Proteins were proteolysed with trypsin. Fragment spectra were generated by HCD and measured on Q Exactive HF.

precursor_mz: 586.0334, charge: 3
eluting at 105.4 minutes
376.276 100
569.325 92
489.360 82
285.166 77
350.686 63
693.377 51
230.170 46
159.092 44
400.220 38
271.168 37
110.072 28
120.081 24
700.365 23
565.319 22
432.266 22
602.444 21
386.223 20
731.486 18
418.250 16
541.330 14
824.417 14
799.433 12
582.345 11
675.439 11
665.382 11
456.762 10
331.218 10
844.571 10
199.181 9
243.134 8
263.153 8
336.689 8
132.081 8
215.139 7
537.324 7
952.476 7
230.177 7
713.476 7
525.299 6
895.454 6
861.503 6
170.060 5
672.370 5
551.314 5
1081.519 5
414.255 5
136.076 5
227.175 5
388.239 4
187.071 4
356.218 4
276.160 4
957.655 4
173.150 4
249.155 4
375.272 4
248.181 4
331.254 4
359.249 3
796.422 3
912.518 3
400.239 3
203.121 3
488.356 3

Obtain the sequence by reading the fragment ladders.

Precursor (3+) at m/z 586.0334: neutral mass 1755.078 Da.

y ladder, read from the C-terminal end, beginning with water plus a proton (19.018):
y1 376.276: +357.258 = K(+229.16)
y2 489.360: +113.084 = L/I
y3 602.444: +113.084 = L/I
y4 731.486: +129.042 = E
y5 844.571: +113.085 = L/I
y6 957.655: +113.084 = L/I
From the last y ion to the whole peptide (MH+): 798.43 = a gap of unknown composition

Reading from the N-terminal end, the b series starts at a proton (1.007):
b1 331.218: +330.211 = T with the terminal +229.16
b2 432.266: +101.048 = T
b3 569.325: +137.059 = H
b4 700.365: +131.040 = M
b5 799.433: +99.068 = V
b6 912.518: +113.085 = L/I

The peptide that matches is (tmt)-TTHMVLLEIIK(tmt), with a calculated mass of 1755.073 Da. Note that the steps do not separate L from I.

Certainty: very high
Fragment annotation: 376.28: y1 | 569.33: b3 | 489.36: y2 | 285.17: b3++ | 350.69: b4++ | 230.17: tag ion | 400.22: b5++ | 110.07: immonium H | 700.37: b4 | 432.27: b2 | 602.44: y3 | 731.49: y4 | 541.33: a3 | 799.43: b5 | 456.76: b6++ | 331.22: b1 | 844.57: y5 | 199.18: int LL-CO | 243.13: int LE | 215.14: int LE-CO | 713.48: y4-H2O | 672.37: a4 | 551.31: b3-H2O | 414.26: b2-H2O | 227.18: int LL | 356.22: int LLE | 276.16: b3-H2O++ | 957.66: y6 | 359.25: y1-NH3 | 912.52: b6